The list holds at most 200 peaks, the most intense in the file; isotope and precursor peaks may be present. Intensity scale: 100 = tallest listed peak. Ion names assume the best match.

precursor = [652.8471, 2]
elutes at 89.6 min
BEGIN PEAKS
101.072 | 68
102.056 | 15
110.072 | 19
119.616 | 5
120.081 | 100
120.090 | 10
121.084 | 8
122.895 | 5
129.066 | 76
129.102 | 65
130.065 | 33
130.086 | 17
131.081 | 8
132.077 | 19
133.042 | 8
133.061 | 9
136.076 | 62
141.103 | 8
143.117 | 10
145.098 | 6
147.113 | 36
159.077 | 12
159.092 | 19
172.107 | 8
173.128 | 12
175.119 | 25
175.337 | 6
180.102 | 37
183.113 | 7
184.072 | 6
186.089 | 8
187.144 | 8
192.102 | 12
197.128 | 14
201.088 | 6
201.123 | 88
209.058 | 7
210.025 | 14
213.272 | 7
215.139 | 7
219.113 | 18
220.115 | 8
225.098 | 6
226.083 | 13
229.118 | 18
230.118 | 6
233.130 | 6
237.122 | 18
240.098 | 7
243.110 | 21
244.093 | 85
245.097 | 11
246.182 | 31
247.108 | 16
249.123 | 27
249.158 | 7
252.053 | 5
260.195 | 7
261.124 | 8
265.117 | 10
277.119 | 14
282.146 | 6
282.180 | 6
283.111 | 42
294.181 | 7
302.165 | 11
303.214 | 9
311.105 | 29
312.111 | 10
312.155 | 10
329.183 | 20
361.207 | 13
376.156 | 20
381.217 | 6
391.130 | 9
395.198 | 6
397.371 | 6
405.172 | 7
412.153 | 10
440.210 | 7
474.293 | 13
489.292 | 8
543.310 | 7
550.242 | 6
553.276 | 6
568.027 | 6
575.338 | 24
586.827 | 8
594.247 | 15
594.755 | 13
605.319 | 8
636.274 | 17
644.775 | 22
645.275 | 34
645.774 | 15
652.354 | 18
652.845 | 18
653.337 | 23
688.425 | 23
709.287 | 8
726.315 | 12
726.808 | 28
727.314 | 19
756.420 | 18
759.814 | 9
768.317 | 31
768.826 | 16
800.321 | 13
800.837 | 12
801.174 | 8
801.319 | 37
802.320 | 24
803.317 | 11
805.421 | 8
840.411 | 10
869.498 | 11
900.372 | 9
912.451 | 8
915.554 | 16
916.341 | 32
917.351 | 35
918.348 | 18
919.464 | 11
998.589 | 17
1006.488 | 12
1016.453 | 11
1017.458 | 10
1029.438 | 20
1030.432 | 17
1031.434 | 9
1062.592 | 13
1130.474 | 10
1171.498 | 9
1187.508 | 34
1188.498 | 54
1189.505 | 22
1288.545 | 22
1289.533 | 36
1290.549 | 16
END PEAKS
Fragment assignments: 101.07 (imm. Q) | 129.10 (y1-H2O) | 130.09 (y1-NH3) | 147.11 (y1) | 225.10 (b2-H2O) | 226.08 (b2-NH3) | 243.11 (b2) | 246.18 (y2) | 361.21 (y3) | 474.29 (y4) | 553.28 (b5-CH4SO) | 575.34 (y5) | 586.83 (y10-H2O 2+) | 652.85 (precursor 2+) | 688.43 (y6) | 915.55 (y8) | 998.59 (y9-CH4SO) | 1062.59 (y9)
Potential peptides:
1) NQM(ox)NLLTLDVK	0.90
Explained intensity: 17%
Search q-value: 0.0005
From protein: Mitofusin-1 (Mfn1, Q811U4)
Protein's organism: Mus musculus

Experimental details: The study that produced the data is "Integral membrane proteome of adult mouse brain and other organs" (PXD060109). The analysed material came from Mus musculus. Sample conditions: genotype: wild type; material: heart; extract: integral membrane fraction (carbonate-extracted); time: adult. Digestion enzyme: trypsin.